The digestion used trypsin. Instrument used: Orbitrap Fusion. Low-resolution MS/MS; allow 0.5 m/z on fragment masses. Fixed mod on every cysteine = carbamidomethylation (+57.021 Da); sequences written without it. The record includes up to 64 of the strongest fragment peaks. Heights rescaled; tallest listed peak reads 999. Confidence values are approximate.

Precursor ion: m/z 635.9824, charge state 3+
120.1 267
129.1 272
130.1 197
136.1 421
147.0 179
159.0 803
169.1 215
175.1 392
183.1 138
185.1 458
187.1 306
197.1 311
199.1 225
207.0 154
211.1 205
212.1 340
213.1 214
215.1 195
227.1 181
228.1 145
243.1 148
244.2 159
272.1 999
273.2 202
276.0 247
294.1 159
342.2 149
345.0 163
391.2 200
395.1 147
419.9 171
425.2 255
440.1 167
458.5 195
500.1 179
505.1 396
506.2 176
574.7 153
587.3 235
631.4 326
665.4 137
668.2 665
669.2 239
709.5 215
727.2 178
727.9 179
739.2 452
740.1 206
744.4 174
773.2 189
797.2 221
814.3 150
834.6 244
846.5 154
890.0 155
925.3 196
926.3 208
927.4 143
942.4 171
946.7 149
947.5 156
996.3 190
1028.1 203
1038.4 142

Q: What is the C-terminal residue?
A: That is arginine (R).

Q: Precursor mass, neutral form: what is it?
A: By the relation M = (m/z − 1.00728) × 3, M is 1904.925 Da.

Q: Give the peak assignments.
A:
136.1: immonium Y
175.1: y1
212.1: b3-H2O
345.0: b4
440.1: b5-H2O
505.1: y5
506.2: y5 13C
587.3: b6
668.2: y6
669.2: y6 13C
739.2: y7
740.1: y7 13C
773.2: b15^2
925.3: y8
996.3: y9

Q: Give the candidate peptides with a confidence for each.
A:
1. ASADLEPIIAWAYGSADR: 99%

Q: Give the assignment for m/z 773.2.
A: The peak at m/z 773.2 belongs to b15^2, i.e. the first 15 residues (ASADLEPIIAWAYGS), charge 2+.